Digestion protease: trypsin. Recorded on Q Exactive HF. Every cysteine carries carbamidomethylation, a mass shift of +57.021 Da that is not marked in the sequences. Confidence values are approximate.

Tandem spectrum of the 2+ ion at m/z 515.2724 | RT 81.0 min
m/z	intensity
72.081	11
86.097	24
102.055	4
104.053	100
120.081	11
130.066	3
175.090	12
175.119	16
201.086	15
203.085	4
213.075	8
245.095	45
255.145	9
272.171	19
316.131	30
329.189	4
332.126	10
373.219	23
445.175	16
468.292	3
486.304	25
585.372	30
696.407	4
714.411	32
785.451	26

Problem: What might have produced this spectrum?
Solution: {"[Acetyl]-AMAEVLTPR": 0.99}

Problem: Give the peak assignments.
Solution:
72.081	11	V immonium
86.097	24	L/I immonium
102.055	4	E immonium
104.053	100	M immonium
120.081	11	unknown
130.066	3	unknown
175.090	12	int. MA-CO
175.119	16	y1
201.086	15	int. AE
203.085	4	int. MA
213.075	8	unknown
245.095	45	b2
255.145	9	y2-NH3
272.171	19	y2
316.131	30	b3
329.189	4	unknown
332.126	10	int. MAE
373.219	23	y3
445.175	16	b4
468.292	3	y4-H2O
486.304	25	y4
585.372	30	y5
696.407	4	y6-H2O
714.411	32	y6
785.451	26	y7